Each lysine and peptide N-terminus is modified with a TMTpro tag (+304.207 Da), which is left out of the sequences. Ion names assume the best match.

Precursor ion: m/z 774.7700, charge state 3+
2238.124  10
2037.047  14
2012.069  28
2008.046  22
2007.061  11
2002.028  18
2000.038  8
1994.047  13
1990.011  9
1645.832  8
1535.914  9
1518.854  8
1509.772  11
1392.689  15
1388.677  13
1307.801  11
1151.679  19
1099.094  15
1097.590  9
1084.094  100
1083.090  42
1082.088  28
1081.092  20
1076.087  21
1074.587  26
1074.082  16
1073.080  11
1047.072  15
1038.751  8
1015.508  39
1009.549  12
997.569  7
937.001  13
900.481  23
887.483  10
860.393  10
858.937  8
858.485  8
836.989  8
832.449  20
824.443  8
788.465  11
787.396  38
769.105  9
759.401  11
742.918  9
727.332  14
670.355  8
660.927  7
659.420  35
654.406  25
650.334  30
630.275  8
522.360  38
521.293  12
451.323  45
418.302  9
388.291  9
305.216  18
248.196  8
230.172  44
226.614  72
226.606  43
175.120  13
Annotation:
| m/z | ion |
|---|---|
| 305.216 | tag ion |
| 451.323 | y1 |
| 521.293 | b2 |
| 522.360 | y2 |
| 650.334 | b3 |
| 654.406 | y6^2+ |
| 659.420 | y3 |
| 759.401 | a4 |
| 787.396 | b4 |
| 788.465 | y4 |
| 832.449 | b9^2+ |
| 836.989 | y9^2+ |
| 900.481 | b5 |
| 1015.508 | b6 |
| 1307.801 | y6 |
| 1535.914 | y8 |
Possible identities: {"SEEHIDSKEHAK": "firm, 99%"}
Formula: C82[13C]21H167N21[15N]6O32; Calculated monoisotopic mass: 2321.2797 Da; Precursor mass error: +3.6 ppm; Share of listed intensity explained: 31%; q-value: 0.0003; Measured neutral mass: 2321.288 Da

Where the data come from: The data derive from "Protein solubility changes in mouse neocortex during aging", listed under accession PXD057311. Sample: Mus musculus. Conditions of this sample: run type: fraction series; material: neocortex; fraction: basic pH fraction 54. Proteolytic enzyme: trypsin. The spectra come from Orbitrap Exploris 480, and fragmentation was by HCD.